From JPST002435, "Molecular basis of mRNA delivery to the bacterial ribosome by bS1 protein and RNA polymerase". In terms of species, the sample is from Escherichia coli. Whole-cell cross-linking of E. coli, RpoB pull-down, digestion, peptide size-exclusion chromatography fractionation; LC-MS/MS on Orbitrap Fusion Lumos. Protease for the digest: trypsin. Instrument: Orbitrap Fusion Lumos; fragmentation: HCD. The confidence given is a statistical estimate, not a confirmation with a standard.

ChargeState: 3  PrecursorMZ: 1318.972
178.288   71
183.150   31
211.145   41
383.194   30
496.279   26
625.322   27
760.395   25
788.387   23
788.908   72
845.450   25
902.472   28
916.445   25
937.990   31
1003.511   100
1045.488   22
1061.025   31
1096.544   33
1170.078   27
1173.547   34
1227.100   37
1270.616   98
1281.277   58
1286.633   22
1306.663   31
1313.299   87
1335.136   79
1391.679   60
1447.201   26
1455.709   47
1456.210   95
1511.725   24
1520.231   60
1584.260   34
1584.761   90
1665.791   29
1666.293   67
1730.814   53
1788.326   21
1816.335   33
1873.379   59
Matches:
- LPLGDEYQEQLESNFADMANIGGRPGGAITAGC[Carbamidomethyl]FLSR, strong, 95%
Formula: C170H264N48O57S2
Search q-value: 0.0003
Species: Escherichia coli
Observed mass: 3953.894 Da
Order taken from the database: G4-D5, G23-R24, P25-R37
Assignments:
178.288   71 = ?
183.150   31 = a2
211.145   41 = b2
383.194   30 = int(PLGD)
496.279   26 = b5
625.322   27 = b6
760.395   25 = y15(2+)
788.387   23 = b7
788.908   72 = y16(2+)
845.450   25 = y17(2+)
902.472   28 = y18(2+)
916.445   25 = b8
937.990   31 = y19(2+)
1003.511   100 = y20(2+)
1045.488   22 = b9
1061.025   31 = y21(2+)
1096.544   33 = y22(2+)
1170.078   27 = y23(2+)
1173.547   34 = b10
1227.100   37 = y24(2+)
1270.616   98 = y25(2+)
1281.277   58 = y36(3+)
1286.633   22 = b11
1306.663   31 = y13
1313.299   87 = parent-17(3+)
1335.136   79 = y26(2+)
1391.679   60 = y27(2+)
1447.201   26 = y28-17(2+)
1455.709   47 = y28(2+)
1456.210   95 = y28(2+) iso1
1511.725   24 = y29-17(2+)
1520.231   60 = y29(2+)
1584.260   34 = y30(2+)
1584.761   90 = y30(2+) iso1
1665.791   29 = y31(2+)
1666.293   67 = y31(2+) iso1
1730.814   53 = ?
1788.326   21 = ?
1816.335   33 = y34(2+)
1873.379   59 = ?